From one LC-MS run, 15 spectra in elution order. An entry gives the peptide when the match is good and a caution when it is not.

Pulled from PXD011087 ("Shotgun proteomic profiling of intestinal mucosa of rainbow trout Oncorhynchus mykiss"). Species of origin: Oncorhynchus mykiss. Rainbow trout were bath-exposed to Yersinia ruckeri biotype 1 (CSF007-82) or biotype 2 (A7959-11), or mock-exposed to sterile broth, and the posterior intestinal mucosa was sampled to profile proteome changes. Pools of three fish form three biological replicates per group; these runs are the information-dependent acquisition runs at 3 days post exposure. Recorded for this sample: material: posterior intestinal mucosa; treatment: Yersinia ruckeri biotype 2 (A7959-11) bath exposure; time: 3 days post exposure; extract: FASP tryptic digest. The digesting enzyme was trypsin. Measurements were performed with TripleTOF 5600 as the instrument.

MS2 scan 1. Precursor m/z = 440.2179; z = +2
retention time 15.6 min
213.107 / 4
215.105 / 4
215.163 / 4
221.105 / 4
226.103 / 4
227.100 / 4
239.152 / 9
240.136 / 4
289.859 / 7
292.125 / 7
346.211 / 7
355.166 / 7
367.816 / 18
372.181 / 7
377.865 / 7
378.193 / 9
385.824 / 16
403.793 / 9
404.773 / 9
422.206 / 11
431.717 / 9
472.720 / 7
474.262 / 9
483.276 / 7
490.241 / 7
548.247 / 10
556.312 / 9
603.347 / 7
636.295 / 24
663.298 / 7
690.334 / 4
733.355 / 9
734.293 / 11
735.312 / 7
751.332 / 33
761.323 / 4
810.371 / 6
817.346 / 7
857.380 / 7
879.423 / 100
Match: unidentified

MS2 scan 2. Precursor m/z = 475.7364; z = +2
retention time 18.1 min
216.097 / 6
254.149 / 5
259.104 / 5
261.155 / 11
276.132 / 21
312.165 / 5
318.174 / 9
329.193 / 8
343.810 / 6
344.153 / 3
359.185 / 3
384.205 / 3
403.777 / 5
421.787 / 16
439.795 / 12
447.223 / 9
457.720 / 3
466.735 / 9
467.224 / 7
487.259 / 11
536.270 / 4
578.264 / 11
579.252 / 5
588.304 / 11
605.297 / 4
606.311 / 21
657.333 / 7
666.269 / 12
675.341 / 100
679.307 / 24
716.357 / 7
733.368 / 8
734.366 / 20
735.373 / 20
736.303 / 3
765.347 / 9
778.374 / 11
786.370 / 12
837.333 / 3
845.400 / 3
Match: FQSTGTPGR
Probability: 0.85
Could also be: none in contention
Chemical formula: C40H63N13O14; Theoretical neutral mass: 949.4617 Da
Peak labels: y3 329.193, y5 487.259, y6 588.304, y7 675.341, b2 276.132, y3-NH3 312.165, y7-H2O 657.333, y8-NH3 786.370, b2-NH3 259.104, parent-H2O 2+ 466.735, parent-NH3 2+ 467.224, internal QS 216.097

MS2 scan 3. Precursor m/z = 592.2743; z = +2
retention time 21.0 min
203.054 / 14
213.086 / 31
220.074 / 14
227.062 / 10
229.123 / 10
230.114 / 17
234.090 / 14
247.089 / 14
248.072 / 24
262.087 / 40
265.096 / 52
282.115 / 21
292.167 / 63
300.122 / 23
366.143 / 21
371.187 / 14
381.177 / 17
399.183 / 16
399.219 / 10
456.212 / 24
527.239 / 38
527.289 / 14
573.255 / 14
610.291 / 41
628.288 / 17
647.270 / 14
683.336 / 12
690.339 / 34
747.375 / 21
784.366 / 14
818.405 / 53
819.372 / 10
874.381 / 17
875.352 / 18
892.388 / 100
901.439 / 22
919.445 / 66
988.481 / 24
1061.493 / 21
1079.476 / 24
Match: unknown

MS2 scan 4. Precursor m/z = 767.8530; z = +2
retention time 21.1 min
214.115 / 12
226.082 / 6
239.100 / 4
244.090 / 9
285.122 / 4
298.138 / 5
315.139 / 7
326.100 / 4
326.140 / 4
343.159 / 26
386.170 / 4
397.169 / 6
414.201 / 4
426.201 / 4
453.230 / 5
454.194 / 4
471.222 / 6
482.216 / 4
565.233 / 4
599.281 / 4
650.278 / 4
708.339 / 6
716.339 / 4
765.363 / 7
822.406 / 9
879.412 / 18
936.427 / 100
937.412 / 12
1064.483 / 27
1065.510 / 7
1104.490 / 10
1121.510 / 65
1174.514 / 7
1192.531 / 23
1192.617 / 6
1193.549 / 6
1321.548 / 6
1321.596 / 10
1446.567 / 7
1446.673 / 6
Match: EGGLGGTKEADTDER
Probability: 0.45
Could also be: none in contention
Peak labels: y8 2+ 482.216, y9 1064.483, y10 1121.510, b3 244.090, b5 414.201, b6 471.222, y10-NH3 1104.490, b3-H2O 226.082

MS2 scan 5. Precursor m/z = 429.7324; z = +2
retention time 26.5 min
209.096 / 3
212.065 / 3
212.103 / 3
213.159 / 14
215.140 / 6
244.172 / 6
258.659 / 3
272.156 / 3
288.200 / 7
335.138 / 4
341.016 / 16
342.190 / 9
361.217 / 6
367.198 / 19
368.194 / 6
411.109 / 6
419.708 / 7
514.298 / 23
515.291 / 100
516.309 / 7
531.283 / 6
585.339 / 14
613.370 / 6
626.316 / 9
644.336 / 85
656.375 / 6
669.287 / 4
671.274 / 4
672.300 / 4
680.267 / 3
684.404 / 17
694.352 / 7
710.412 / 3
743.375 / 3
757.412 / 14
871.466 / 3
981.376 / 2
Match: none found

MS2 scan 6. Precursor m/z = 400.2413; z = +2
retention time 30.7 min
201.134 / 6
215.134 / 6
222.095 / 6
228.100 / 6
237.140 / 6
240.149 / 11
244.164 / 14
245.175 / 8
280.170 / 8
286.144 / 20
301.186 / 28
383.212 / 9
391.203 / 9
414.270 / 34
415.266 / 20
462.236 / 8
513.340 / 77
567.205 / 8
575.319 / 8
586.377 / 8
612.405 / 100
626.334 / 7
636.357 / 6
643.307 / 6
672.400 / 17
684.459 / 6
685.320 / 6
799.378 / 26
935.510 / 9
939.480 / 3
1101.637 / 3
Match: DAVVLGPK as its M+1 isotope
Probability: 0.90
Could also be: none in contention
Chemical formula: C36H63N9O11; Theoretical neutral mass: 797.4647 Da
Peak labels: y2 244.164, y3 301.186, y4 414.270, y5 513.340, y6 612.405, b3 286.144

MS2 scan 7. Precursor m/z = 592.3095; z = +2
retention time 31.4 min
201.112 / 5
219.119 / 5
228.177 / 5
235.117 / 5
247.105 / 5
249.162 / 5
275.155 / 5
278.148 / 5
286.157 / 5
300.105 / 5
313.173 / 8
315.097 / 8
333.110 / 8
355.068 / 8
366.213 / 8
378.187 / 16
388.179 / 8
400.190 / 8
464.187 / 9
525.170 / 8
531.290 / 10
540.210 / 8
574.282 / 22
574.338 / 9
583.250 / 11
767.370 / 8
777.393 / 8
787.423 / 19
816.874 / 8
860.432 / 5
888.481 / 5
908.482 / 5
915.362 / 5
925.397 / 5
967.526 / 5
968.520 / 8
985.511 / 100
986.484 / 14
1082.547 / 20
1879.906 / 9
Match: unidentified

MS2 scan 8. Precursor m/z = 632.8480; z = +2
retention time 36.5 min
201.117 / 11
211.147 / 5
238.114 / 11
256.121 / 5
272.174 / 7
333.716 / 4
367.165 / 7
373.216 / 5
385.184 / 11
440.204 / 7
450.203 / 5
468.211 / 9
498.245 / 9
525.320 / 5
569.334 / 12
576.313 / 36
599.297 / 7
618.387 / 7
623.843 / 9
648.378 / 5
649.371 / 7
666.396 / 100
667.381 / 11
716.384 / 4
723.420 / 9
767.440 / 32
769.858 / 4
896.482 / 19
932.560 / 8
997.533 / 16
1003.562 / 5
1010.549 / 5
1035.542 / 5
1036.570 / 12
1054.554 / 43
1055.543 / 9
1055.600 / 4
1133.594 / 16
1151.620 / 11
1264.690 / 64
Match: not identified

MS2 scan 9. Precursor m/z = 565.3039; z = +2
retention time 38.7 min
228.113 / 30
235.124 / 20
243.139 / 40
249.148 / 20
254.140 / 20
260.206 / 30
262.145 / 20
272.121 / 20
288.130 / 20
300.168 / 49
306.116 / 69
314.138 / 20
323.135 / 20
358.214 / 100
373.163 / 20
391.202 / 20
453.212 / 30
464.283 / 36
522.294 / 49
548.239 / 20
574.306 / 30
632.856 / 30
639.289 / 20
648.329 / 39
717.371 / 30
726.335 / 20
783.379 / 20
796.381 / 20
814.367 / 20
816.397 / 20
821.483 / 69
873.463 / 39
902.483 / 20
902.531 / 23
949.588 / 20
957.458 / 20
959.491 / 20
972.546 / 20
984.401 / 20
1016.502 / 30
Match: unidentified

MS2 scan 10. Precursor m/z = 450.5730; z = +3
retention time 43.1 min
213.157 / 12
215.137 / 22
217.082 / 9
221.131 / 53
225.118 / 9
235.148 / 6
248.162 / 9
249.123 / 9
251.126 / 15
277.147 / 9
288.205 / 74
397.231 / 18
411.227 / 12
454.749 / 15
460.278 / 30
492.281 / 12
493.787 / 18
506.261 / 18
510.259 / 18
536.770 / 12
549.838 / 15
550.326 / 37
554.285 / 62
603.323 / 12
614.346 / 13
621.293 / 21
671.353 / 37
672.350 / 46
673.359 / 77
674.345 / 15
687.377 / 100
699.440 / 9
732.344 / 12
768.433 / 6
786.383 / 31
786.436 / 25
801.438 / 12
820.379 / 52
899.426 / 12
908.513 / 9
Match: no peptide assigned

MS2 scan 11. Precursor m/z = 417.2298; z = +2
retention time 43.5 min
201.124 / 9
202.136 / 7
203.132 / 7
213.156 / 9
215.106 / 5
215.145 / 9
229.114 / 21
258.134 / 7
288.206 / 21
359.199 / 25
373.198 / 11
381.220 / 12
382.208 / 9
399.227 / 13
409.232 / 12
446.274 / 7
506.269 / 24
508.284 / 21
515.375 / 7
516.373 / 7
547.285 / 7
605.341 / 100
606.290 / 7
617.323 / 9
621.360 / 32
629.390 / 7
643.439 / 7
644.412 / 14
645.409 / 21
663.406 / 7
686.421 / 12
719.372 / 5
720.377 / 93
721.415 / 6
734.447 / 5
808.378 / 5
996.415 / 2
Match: IDVFPSR
Probability: 0.65
Could also be: none in contention
Peak labels: y3 359.199, y4 506.269, y5 605.341, y6 720.377, b2 229.114, a2 201.124

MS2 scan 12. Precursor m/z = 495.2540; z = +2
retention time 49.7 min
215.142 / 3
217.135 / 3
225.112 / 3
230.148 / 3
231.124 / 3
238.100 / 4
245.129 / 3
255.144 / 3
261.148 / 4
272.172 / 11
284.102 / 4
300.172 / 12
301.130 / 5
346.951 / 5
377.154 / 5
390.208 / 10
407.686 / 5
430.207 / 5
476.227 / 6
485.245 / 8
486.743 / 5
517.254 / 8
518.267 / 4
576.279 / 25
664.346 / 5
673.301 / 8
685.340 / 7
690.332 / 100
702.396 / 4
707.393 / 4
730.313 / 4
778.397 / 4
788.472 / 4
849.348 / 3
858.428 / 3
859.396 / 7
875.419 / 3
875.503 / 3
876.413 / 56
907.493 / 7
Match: IWNWQSR
Probability: 0.80
Could also be: none in contention
Peak labels: y3 390.208, y4 576.279, y5 690.332, y6 876.413, b2 300.172, y2-NH3 245.129, y5-NH3 673.301, y6-NH3 859.396, a2 272.172, parent-NH3 2+ 486.743, internal WN 301.130

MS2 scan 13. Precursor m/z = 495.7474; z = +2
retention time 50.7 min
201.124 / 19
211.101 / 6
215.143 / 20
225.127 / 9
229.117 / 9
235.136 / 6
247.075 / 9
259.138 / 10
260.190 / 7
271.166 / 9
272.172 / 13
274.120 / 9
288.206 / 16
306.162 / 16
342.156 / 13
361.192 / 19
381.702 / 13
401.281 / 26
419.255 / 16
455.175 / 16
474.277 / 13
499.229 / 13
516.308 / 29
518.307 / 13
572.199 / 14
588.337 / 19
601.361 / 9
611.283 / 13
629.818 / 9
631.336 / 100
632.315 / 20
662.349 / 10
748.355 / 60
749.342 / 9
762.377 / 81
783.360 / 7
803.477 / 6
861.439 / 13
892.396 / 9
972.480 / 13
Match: EVMDDILR
Probability: 0.98
Could also be: none in contention
Chemical formula: C41H71N11O15S; Theoretical neutral mass: 989.4852 Da
Peak labels: y2 288.206, y3 401.281, y4 516.308, y5 631.336, y6 762.377, y6 2+ 381.702, y7 861.439, b2 229.117, b5-H2O 572.199, a2 201.124, internal MD 247.075

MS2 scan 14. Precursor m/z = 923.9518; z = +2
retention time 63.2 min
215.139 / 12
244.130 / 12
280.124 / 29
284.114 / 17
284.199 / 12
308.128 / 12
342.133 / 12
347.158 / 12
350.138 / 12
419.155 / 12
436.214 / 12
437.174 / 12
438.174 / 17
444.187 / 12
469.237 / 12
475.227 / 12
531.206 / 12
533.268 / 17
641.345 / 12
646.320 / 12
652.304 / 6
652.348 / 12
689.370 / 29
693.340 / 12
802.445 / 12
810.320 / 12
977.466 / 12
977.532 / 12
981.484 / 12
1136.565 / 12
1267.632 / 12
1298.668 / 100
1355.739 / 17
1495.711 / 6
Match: no peptide assigned

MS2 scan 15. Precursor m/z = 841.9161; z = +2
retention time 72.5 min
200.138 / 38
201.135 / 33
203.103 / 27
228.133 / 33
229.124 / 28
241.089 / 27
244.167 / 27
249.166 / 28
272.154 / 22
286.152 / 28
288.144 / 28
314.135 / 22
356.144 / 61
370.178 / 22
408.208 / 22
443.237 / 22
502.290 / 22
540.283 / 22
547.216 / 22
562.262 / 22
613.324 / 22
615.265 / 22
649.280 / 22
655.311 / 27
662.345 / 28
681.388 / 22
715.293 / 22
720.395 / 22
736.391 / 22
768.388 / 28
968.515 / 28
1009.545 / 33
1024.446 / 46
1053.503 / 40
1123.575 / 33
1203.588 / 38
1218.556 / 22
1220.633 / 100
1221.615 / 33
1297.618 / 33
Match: no peptide assigned